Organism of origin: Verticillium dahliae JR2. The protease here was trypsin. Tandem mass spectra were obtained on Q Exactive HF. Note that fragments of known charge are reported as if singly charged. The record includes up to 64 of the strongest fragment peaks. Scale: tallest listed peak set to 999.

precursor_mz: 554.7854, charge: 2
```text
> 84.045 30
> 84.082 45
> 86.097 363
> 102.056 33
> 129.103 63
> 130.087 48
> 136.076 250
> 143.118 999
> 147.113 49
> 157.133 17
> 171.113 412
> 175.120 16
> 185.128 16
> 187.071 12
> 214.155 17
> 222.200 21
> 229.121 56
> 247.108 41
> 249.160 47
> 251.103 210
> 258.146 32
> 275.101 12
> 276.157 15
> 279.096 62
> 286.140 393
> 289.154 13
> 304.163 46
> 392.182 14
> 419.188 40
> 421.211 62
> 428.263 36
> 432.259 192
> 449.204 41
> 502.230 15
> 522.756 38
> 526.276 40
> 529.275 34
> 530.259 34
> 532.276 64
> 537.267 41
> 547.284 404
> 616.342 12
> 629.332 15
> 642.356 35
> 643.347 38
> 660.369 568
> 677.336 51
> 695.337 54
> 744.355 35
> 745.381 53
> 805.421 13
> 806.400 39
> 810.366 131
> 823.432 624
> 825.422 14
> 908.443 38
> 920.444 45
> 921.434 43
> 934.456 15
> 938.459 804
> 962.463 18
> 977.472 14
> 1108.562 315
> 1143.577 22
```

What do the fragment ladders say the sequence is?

Precursor m/z = 554.7854, charge = 2+, neutral mass = 1107.556 Da.

For the y series, read from the C-terminus and start from water plus a proton (19.018):
y1 147.113: +128.095 = K
y2 276.157: +129.044 = E
y3 432.259: +156.102 = R
y4 547.284: +115.025 = D
y5 660.369: +113.085 = L/I
y6 823.432: +163.063 = Y
y7 938.459: +115.027 = D
From the final y ion to the whole peptide (MH+): 170.10 = possibly A + V, or G + L/I (order not shown)

b series, N-terminal residue first, counted from a proton (1.007):
b2 171.113: +170.106 = possibly A + V, or G + L/I (order not shown)
b3 286.140: +115.027 = D
b4 449.204: +163.064 = Y
b(n) 962.463: +513.259 = a gap of unknown composition
From the last b ion up to MH+ less water: 128.09 = K

Putting the steps together: <170.106>DYLDREK. This is not a full sequence. Mass does not tell L from I, so L stands for either.

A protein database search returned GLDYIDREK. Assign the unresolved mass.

170.106 = GL (calculated 170.106)
Peptide mass: 1107.556 Da (calculated).

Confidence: near certain
Fragment ions: 143.118 a2, 938.459 y7, 823.432 y6, 660.369 y5, 171.113 b2, 547.284 y4, 286.140 b3, 86.097 imm(L/I), 1108.562 prec, 136.076 imm(Y), 251.103 int DY-CO, 432.259 y3, 129.103 y1-H2O, 421.211 a4, 279.096 int DY, 229.121 int LD, 147.113 y1, 130.087 y1-NH3, 920.444 y7-H2O, 84.082 imm(K-NH3), 921.434 y7-NH3, 449.204 b4, 526.276 y8^2, 806.400 y6-NH3, 643.347 y5-NH3, 642.356 y5-H2O, 530.259 y4-NH3, 529.275 y4-H2O, 102.056 imm(E), 258.146 a3, 84.045 imm(E-H2O), 962.463 b8, 276.157 y2, 392.182 int LDY, 805.421 y6-H2O